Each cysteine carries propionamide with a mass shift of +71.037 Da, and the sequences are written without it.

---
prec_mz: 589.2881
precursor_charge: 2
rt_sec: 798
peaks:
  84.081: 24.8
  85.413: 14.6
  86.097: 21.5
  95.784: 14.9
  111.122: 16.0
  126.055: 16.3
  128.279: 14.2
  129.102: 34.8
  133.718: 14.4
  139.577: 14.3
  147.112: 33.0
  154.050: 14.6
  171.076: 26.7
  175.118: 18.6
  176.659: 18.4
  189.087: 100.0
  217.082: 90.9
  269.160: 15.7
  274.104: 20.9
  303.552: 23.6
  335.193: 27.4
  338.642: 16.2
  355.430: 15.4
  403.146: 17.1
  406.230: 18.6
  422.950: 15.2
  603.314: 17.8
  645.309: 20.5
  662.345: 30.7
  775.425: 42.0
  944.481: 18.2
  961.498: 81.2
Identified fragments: 84.08 is immonium K-NH3; 86.10 is immonium L/I; 129.10 is y1-H2O; 147.11 is y1; 189.09 is a2; 217.08 is b2; 274.10 is b3; 335.19 is y3; 403.15 is b4; 406.23 is y4; 662.35 is y6; 775.43 is y7; 961.50 is y9
Top hit: SEGELQQASTK
ID confidence: 99%
Molecular formula: C47H80N14O21; Monoisotopic mass: 1176.5622 Da; Precursor mass error: -0.5 ppm; Cleavages seen: 7 of 10; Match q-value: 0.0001; Order not shown by the fragments: S1-E2, S9-T10

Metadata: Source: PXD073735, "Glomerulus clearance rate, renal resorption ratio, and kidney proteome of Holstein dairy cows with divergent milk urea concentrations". The sample was taken from Bos taurus. Conditions of this sample: strain: German Holstein; material: kidney cortex and medulla; medium: total mixed ration, 15% crude protein. The enzyme used for digestion was trypsin. The instrument was Q Exactive HF.